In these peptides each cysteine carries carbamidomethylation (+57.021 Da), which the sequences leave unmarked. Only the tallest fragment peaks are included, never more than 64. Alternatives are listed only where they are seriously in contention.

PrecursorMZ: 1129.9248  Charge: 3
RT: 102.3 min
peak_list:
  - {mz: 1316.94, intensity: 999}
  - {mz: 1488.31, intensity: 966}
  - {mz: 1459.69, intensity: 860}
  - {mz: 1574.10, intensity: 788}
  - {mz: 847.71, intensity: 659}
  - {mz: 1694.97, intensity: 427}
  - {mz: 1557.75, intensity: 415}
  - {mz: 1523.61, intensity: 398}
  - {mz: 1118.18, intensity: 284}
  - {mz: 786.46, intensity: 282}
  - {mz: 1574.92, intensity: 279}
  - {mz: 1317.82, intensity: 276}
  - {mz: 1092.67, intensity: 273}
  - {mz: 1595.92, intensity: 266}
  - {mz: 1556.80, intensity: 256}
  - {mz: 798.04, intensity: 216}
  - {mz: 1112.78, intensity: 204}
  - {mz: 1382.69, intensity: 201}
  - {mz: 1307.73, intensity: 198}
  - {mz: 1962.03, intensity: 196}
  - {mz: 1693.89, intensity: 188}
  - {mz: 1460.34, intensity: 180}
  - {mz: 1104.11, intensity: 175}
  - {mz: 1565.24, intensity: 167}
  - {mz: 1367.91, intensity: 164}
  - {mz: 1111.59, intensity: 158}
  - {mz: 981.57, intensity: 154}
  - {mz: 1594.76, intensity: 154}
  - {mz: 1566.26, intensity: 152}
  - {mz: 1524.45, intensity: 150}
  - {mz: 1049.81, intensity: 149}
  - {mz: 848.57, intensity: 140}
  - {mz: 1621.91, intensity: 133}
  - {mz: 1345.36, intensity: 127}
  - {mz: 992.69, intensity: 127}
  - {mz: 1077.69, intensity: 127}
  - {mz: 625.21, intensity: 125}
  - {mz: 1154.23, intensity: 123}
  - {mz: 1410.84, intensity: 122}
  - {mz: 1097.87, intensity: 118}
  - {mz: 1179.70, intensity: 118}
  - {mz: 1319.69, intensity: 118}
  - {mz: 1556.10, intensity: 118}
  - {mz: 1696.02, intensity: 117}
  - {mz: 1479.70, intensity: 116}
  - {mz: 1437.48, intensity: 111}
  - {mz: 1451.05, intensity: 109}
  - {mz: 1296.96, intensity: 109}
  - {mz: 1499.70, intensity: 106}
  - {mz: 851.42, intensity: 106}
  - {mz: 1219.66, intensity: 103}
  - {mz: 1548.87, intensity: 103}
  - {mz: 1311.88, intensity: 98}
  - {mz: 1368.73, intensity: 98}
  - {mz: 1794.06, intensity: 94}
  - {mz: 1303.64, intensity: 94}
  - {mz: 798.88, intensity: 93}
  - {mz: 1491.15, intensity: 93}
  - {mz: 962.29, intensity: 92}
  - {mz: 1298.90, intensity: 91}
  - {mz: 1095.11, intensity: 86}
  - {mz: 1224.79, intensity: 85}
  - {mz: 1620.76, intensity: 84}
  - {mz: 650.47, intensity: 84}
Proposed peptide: IKTAGPSTPVEITGINDVPQAGDRFVVFSDEK
Match confidence: high
Theoretical neutral mass: 3386.7358 Da; Precursor mass error: +4.9 ppm; Matched intensity: 46%; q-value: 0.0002; Order not shown by the fragments: I1-K2, A4-G5, S7-T8, P9-E11, T13-I15, N16-D17, P19-V27, F28-S29, E31-K32
Peaks accounted for: 1316.94 = y24^2, 1459.69 = y27^2, 1574.10 = y30^2, 847.71 = y15^2 or b17^2, 1694.97 = b17, 1523.61 = y29^2, 1556.80 = b30^2, 798.04 = y14^2, 1382.69 = b27^2, 1693.89 = y15, 1594.76 = y14, 1049.81 = y30^3, 625.21 = y5, 1154.23 = y21^2, 1410.84 = y26^2, 1097.87 = y20^2, 1696.02 = b17 isotope, 1479.70 = y13-H2O, 1499.70 = b29^2, 1794.06 = b18, 962.29 = y17^2

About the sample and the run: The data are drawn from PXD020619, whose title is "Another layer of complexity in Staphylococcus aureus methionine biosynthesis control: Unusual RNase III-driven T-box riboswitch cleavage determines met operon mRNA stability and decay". The sample originates from Staphylococcus aureus subsp. aureus str. Newman. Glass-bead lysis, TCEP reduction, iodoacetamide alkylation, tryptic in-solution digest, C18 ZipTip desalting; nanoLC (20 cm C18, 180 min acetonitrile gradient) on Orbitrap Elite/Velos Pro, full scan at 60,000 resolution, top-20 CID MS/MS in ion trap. Experimental condition: strain: Newman; material: cells; medium: chemically defined medium without methionine; treatment: methionine addition after methionine deprivation; dose: 10 mM methionine; time: 240 min after methionine addition; method: Orbitrap Elite, label-free. Protease used: trypsin. Which fragmentation method? CID. Low-resolution MS/MS; allow 0.5 m/z on fragment masses.